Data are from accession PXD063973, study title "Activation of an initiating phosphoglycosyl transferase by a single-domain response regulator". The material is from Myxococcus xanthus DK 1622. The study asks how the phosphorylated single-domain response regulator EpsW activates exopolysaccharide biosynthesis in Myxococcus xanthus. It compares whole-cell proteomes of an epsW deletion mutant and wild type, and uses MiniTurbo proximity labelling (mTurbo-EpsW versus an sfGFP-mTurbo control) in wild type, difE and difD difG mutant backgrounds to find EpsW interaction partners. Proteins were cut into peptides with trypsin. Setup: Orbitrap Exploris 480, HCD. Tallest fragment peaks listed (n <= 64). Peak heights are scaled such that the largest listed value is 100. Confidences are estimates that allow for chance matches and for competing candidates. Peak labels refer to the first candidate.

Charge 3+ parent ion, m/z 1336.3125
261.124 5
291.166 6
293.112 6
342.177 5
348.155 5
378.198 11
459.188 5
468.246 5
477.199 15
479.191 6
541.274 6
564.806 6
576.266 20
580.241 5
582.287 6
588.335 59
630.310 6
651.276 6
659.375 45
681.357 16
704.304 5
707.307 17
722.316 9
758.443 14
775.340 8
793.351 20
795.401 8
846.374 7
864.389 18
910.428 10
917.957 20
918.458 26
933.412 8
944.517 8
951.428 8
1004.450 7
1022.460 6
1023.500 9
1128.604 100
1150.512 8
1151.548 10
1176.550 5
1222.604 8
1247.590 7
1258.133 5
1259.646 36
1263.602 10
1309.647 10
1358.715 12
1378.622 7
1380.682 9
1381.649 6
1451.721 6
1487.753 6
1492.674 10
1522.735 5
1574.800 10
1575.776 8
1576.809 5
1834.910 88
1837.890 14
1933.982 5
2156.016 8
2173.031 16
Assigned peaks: 291.166 y3+ +SGK, 378.198 y4+ +S, 588.335 y6+ +PL, 659.375 y7+ +A, 758.443 y8+ +V, 944.517 y9+ +W, 1128.604 y11+ +PS, 564.806 y11++, 1259.646 y12+ +M, 1358.715 y13+ +V, 1487.753 y14+ +E, 1574.800 y15+ +S, 1834.910 y17+ +PY, 917.957 y17++, 1933.982 y18+ +V, 1258.133 y23++, 293.112 b2+ +YE, 479.191 b3+ +W, 580.241 b4+ +T, 651.276 b5+ +A, 722.316 b6+ +A, 793.351 b7+ +A, 864.389 b8+ +A, 951.428 b9+ +S, 1022.460 b10+ +A, 1150.512 b11+ +Q, 1263.602 b12+ +L, 1378.622 b13+ +D, 1492.674 b14+ +N, 2173.031 b20+, 704.304 b6-H2O+, 775.340 b7-H2O+, 846.374 b8-H2O+, 933.412 b9-H2O+, 1004.450 b10-H2O+, 2156.016 b20-NH3+, 261.124 internal PY, 342.177 internal QNV, 348.155 internal PYS, 468.246 internal PELQ, 477.199 internal PYSE, 541.274 internal PSWVA, 576.266 internal PYSEV, 582.287 internal PELQN, 681.357 internal PELQNV, 707.307 internal PYSEVM, 918.458 y17++ M+1
ID: YEWTAAAASAQLDNPELQNVPYSEVMPSWVAPLSSGK, secure
Mods: none; Chemical formula: C180H268N44O58S; Mass error: +1.5 ppm; Explained intensity: 85%; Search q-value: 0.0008; Precursor neutral mass: 4005.916 Da